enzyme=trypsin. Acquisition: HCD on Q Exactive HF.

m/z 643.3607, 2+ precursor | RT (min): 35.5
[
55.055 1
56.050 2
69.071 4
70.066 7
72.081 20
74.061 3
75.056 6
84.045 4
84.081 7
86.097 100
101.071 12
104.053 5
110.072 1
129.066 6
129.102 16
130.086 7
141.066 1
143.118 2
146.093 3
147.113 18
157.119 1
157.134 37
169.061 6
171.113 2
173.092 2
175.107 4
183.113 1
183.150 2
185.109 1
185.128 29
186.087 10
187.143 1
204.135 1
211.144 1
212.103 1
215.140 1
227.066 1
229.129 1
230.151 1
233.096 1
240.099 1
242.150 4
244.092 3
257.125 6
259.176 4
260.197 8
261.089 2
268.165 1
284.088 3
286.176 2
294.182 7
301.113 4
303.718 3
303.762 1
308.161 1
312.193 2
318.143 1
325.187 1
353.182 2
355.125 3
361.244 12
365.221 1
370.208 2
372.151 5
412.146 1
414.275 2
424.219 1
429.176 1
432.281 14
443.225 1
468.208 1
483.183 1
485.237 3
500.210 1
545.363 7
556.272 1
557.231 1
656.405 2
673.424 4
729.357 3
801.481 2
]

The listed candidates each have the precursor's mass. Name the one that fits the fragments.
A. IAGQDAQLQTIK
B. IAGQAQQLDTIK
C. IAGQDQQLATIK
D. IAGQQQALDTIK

C = IAGQDQQLATIK. b and y ions matched to peaks: 9 for A, 6 for B, 11 for C and 6 for D.

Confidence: 0.99
Ion assignments: 86.097 is Imm-L/I | 157.134 is a2 | 185.128 is b2 | 147.113 is y1 | 129.102 is y1-H2O | 432.281 is y4 | 361.244 is y3 | 101.071 is Imm-Q | 186.087 is GQ internal | 260.197 is y2 | 130.086 is y1-NH3 | 545.363 is y5 | 84.081 is Imm-K-NH3 | 129.066 is AG internal | 257.125 is QQ internal | 372.151 is QDQ internal | 242.150 is b3 | 301.113 is GQD internal | 673.424 is y6 | 84.045 is Imm-Q-NH3 | 244.092 is QD internal | 485.237 is b5 | 74.061 is Imm-T | 370.208 is b4 | 414.275 is y4-H2O | 801.481 is y7 | 353.182 is b4-NH3 | 286.176 is LAT internal | 173.092 is AT internal | 500.210 is QDQQ internal | 468.208 is b5-NH3 | 187.143 is TI-CO internal | 268.165 is LAT-H2O internal | 429.176 is GQDQ internal | 215.140 is TI internal | 229.129 is QQ-CO internal